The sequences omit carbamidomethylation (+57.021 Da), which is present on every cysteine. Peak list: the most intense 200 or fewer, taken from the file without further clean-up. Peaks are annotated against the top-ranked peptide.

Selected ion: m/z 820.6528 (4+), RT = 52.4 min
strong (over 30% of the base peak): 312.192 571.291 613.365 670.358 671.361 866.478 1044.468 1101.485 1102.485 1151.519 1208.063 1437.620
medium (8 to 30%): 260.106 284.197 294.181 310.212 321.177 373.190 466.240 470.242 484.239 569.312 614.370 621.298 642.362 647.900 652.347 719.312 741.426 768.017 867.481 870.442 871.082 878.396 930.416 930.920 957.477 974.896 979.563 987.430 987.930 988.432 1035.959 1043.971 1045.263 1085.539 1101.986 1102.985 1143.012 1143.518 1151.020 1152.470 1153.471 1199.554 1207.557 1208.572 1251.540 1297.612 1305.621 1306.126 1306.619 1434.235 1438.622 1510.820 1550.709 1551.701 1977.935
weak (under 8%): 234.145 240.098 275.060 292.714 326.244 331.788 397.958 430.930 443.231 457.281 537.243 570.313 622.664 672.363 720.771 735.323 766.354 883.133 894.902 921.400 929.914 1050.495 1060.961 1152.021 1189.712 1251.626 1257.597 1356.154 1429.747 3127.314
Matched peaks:
| m/z | ion |
|---|---|
| 234.15 | y(2) |
| 321.18 | y(3) |
| 484.24 | y(4) |
| 621.30 | y(5) |
| 878.40 | y(7) |
| 1152.47 | y(9) |
| 1251.54 | y(10) |
| 1437.62 | y(11) |
| 719.31 | y(11)++ |
| 1550.71 | y(12) |
| 929.91 | y(15)++ |
| 987.43 | y(16)++ |
| 1043.97 | y(17)++ |
| 1101.49 | y(18)++ |
| 1151.02 | y(19)++ |
| 1207.56 | y(20)++ |
| 1305.62 | y(22)++ |
| 312.19 | b(3) |
| 443.23 | b(4) |
| 571.29 | b(5) |
| 670.36 | b(6) |
| 866.48 | b(8) |
| 979.56 | b(9) |
| 921.40 | y(15)-NH3++ |
| 294.18 | b(3)-H2O |
| 652.35 | b(6)-H2O |
| 284.20 | a(3) |
| 642.36 | a(6) |
| 260.11 | int(MQ) |
| 310.21 | int(PVL) |
| 373.19 | int(LMQ) |
| 470.24 | int(PLMQ) |
| 569.31 | int(PLMQV) |
| 570.31 | int(PLMQV) isotope |
| 671.36 | b(6) isotope |
| 672.36 | b(6) 2nd isotope |
| 867.48 | b(8) isotope |
| 930.42 | y(15)++ isotope |
| 930.92 | y(15)++ 2nd isotope |
| 987.93 | y(16)++ isotope |
| 988.43 | y(16)++ 2nd isotope |
| 1101.99 | y(18)++ isotope |
| 1151.52 | y(19)++ isotope |
| 1152.02 | y(19)++ 2nd isotope |
| 1153.47 | y(9) isotope |
| 1306.13 | y(22)++ isotope |
| 1306.62 | y(22)++ 2nd isotope |
| 1438.62 | y(11) isotope |
| 1551.70 | y(12) isotope |
Candidate sequences:
* TPLMQVPVLVDLN(+0.98)GNHLWVNCEQHYSSK	0.90
* TPLMQVPVLVDLNGN(+0.98)HLWVNCEQHYSSK	0.05
The fragments leave the site open.
Mods: deamidation on N13; Elemental formula: C145H223N39O44S2; Cleavages seen: 19 of 27; Protein: Basic 7S globulin 2 (Q8RVH5); Species: Glycine max; Measured neutral mass: 3278.582 Da

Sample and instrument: The origin of the sample is Glycine max. The study sought target peptides for detecting soy protein in foods such as a cookie matrix using parallel reaction monitoring. Soy ingredients were extracted and digested and analysed by data-dependent discovery LC-MS/MS to find candidate peptides. Experimental condition: material: seed (soy ingredient); extract: Tris-HCl urea DTT PVPP buffer, tryptic digest. For digestion, trypsin was used. Acquisition details: instrument Q Exactive, fragmentation HCD.